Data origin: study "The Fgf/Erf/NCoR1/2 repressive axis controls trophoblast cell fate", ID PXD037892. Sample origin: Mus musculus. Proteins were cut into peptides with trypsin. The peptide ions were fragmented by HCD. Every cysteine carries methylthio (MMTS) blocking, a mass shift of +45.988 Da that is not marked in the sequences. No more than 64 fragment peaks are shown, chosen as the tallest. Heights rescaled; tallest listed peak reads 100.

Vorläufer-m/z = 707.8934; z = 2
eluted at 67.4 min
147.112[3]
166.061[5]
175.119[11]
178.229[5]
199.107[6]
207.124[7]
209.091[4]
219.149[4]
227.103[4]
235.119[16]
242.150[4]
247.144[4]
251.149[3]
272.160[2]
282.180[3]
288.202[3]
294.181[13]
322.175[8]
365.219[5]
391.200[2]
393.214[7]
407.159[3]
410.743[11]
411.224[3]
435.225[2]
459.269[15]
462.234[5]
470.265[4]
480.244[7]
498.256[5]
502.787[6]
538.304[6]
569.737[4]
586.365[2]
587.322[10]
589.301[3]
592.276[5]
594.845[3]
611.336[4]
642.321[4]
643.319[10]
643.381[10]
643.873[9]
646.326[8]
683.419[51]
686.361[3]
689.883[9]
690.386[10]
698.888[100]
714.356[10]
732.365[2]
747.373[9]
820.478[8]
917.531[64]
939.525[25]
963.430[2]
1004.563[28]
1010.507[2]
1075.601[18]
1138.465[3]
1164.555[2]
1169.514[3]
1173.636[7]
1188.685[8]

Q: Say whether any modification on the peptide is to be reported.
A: No, none.

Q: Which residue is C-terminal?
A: Arginine, i.e. R.

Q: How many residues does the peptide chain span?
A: Residue count: 13.

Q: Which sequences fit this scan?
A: EPLASPHPAQLVR
Assignment confidence: 99%
Next best: none found

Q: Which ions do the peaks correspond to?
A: y1 at 175.119; a2 at 199.107; internal PH-CO at 207.124; b2-H2O at 209.091; b2 at 227.103; internal PH at 235.119; internal QL at 242.150; internal LAS at 272.160; internal PLA at 282.180; b3-H2O at 322.175; b4-H2O at 393.214; y7 2+ at 410.743; b4 at 411.224; y8 2+ at 459.269; b5-H2O at 480.244; b5 at 498.256; y9 2+ at 502.787; y10 2+ at 538.304; y5 at 586.365; y11 2+ at 594.845; y6 at 683.419; precursor-H2O 2+ at 698.888; b7-H2O at 714.356; b7 at 732.365; y7 at 820.478; y8 at 917.531; y9 at 1004.563; b10-H2O at 1010.507; y10 at 1075.601; y11 at 1188.685

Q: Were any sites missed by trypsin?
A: Zero.

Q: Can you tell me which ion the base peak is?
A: m/z 698.888 is identified as precursor-H2O 2+, representing the whole peptide after loss of water.